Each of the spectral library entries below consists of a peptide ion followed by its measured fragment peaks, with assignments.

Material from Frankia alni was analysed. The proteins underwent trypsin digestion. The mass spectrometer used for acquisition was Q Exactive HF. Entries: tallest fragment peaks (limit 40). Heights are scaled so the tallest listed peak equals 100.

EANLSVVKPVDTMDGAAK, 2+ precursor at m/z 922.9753
<pre>
129.102: 23 y1-H2O,
147.113: 6 y1,
200.137: 5 y2-H2O,
204.086: 5,
218.149: 14 y2,
297.120: 13 b3-H2O,
315.129: 27 b3,
346.209: 19 y4,
428.213: 5 b4,
461.234: 5 y5,
480.204: 5,
483.218: 6,
497.233: 8 b5-H2O,
515.248: 5 b5,
579.277: 8,
596.303: 17 b6-H2O,
597.289: 6 b6-NH3,
614.309: 6 b6,
693.322: 20 y7,
695.368: 6 b7-H2O,
696.347: 5 b7-NH3,
905.454: 8,
913.976: 30 precursor-H2O²⁺,
1004.471: 100 y10,
1118.612: 7,
1132.563: 50 y11,
1231.628: 39 y12,
1330.697: 17 y13,
1417.721: 19 y14,
1499.743: 6 b14
</pre>
Conf.: high, 99%

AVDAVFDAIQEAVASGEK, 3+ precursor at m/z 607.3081
<pre>
129.102: 16 y1-H2O,
143.118: 100 a2,
147.112: 17 y1,
171.113: 49 b2,
175.119: 10,
187.071: 20 int. DA,
239.096: 11,
258.108: 15 int. QE,
258.144: 10 a3,
263.103: 15 int. FD,
268.165: 11,
286.140: 65 b3,
333.177: 19 y3,
334.138: 21 int. FDA,
357.176: 47 b4,
420.208: 34 y4,
433.206: 11 int. DAVF,
450.725: 29 y9-H2O²⁺,
456.244: 20 b5,
476.059: 27,
491.246: 64 y5,
543.359: 14,
590.315: 43 y6,
619.268: 10,
661.351: 53 y7,
690.306: 14,
718.338: 11 b7,
727.486: 15,
772.375: 11 y8-H2O,
789.378: 19 b8,
790.393: 78 y8,
856.532: 16,
900.437: 12 y9-H2O,
901.426: 39 y9-NH3,
918.454: 59 y9,
927.571: 15,
1031.533: 18 y10,
1102.577: 10 y11,
1217.612: 12 y12,
1364.673: 13 y13
</pre>
Conf.: high, 99%

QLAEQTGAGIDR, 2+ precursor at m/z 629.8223
<pre>
101.072: 17 a1,
102.055: 9 immonium E,
129.102: 33,
147.113: 8,
175.119: 37 y1,
196.144: 21,
197.128: 27,
201.087: 28 int. AE,
214.155: 53 a2,
224.140: 19 b2-H2O,
225.123: 10 b2-NH3,
226.118: 11,
242.149: 36 b2,
243.108: 8,
244.165: 14,
295.176: 8 b3-H2O,
296.160: 21 b3-NH3,
312.129: 10,
313.186: 17 b3,
330.142: 9,
400.208: 9 y8-H2O²⁺,
424.217: 9 b4-H2O,
425.203: 9 b4-NH3,
460.253: 26 y4,
465.743: 35,
531.283: 11 y5,
563.293: 29,
588.309: 45 y6,
612.307: 12,
620.817: 100 precursor-H2O²⁺,
634.332: 15,
689.358: 57 y7,
705.367: 25,
800.387: 12 y8-NH3,
817.417: 37 y8,
833.426: 10,
930.479: 61,
946.459: 35 y9,
1017.498: 94 y10,
1131.585: 9
</pre>
Conf.: high, 99%

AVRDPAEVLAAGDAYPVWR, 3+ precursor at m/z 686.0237
<pre>
143.118: 22 a2,
149.023: 12,
171.149: 25,
175.120: 50 y1,
178.053: 13,
185.128: 23 int. LA,
187.144: 12,
197.128: 21 int. PV,
199.181: 38,
215.139: 20,
227.175: 24,
233.165: 24,
272.170: 31,
359.028: 24,
419.726: 37 b8²⁺,
431.086: 12,
476.262: 26 b9²⁺,
557.319: 65 y4,
602.329: 18,
688.360: 32,
720.379: 31 y5,
734.417: 21,
735.418: 24,
739.375: 57 b7,
791.421: 53 y6,
808.430: 12,
838.447: 100 b8,
843.439: 22,
851.910: 12,
852.418: 21,
878.958: 22,
906.445: 32 y7,
907.452: 32 y7 13C,
916.434: 66,
928.501: 46,
951.523: 27 b9,
963.466: 97 y8,
1034.499: 38 y9,
1105.541: 30 y10,
1109.566: 20
</pre>
Conf.: high, 99%